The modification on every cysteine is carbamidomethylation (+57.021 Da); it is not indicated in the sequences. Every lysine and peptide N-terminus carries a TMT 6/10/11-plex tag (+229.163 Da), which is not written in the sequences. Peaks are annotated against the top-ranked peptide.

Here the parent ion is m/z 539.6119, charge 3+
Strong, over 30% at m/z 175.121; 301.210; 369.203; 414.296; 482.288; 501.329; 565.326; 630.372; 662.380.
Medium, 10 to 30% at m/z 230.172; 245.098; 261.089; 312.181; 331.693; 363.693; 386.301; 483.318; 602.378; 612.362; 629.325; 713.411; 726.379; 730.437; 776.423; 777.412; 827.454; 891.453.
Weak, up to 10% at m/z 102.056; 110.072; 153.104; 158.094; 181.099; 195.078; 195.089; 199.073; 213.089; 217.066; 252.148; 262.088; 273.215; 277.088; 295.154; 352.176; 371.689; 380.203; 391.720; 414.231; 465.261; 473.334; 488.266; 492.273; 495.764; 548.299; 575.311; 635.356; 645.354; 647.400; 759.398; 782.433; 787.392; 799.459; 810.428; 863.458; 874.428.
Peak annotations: 102.056 -> E immonium | 110.072 -> H immonium | 158.094 -> y1-NH3 | 175.121 -> y1 | 195.089 -> int GH | 230.172 -> intact tag | 245.098 -> int PM[Oxidation] | 262.088 -> int M[Oxidation]N | 273.215 -> a1 | 277.088 -> int EM[Oxidation] | 295.154 -> y2-NH3 | 301.210 -> b1 | 312.181 -> y2 | 331.693 -> y6-CH4SO++ | 352.176 -> y3-NH3 | 363.693 -> y6++ | 369.203 -> y3 | 386.301 -> a2 | 414.296 -> b2 | 465.261 -> y4-NH3 | 473.334 -> a3 | 482.288 -> y4 | 483.318 -> b3-H2O | 501.329 -> b3 | 565.326 -> y5-CH4SO | 602.378 -> a4 | 612.362 -> b4-H2O | 629.325 -> y5 | 630.372 -> b4 | 662.380 -> y6-CH4SO | 713.411 -> b5-CH4SO | 726.379 -> y6 | 759.398 -> b5-H2O | 776.423 -> y7-CH4SO | 777.412 -> b5 | 827.454 -> b6-CH4SO | 863.458 -> a6 | 874.428 -> b6-NH3 | 891.453 -> b6
Rank 1: ALSEM[Oxidation]NPM[Oxidation]LGHR
Est. probability: 0.99
Modified residues: oxidation on M5 and oxidation on M8
Chemical formula: C64[13C]4H114N19[15N]O21S2
Theoretical neutral mass: 1615.8013 Da
Bonds covered: 11 of 11
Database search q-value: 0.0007
Source protein: Pyruvate, phosphate dikinase (Dhaf_4251, B8FUI7)
Organism: Desulfitobacterium hafniense

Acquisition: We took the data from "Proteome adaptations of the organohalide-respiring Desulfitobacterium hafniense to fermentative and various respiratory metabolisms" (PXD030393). The sample analysed here came from Desulfitobacterium hafniense DCB-2. Recorded for this sample: strain: DCB-2; material: cells; extract: OFF-Gel peptide fraction; fraction: 10. Cleaved with trypsin. The mass spectrometer used was Orbitrap Fusion Lumos, with HCD as the fragmentation method.